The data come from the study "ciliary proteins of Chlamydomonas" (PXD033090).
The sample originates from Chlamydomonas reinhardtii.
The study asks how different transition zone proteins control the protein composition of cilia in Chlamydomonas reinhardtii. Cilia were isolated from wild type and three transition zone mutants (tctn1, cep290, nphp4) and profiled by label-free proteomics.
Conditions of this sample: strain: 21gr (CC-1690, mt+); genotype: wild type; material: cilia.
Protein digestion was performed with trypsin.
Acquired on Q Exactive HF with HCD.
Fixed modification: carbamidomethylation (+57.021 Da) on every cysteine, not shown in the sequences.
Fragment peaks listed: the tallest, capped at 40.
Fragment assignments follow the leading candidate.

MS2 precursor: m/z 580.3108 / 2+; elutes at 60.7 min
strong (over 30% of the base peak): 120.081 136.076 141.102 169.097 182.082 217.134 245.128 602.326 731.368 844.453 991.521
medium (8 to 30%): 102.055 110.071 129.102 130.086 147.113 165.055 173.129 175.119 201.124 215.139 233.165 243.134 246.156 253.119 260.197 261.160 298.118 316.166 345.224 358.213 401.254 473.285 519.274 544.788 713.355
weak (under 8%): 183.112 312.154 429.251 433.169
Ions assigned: 175.119 -> y1 | 246.156 -> y2 | 345.224 -> y3 | 473.285 -> y4 | 602.326 -> y5 | 731.368 -> y6 | 844.453 -> y7 | 991.521 -> y8 | 544.788 -> y9++ | 169.097 -> b2 | 316.166 -> b3 | 429.251 -> b4 | 713.355 -> y6-H2O | 141.102 -> a2 | 401.254 -> a4 | 215.139 -> internal LE-CO | 217.134 -> internal PF-CO | 233.165 -> internal FL-CO | 243.134 -> internal LE | 245.128 -> internal PF | 261.160 -> internal FL | 358.213 -> internal PFL | 102.055 -> Imm-E | 120.081 -> Imm-F
Best candidate: APFLEEQVAR (99%)
Mods: none
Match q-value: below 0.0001
Order not fixed by the main ion series: none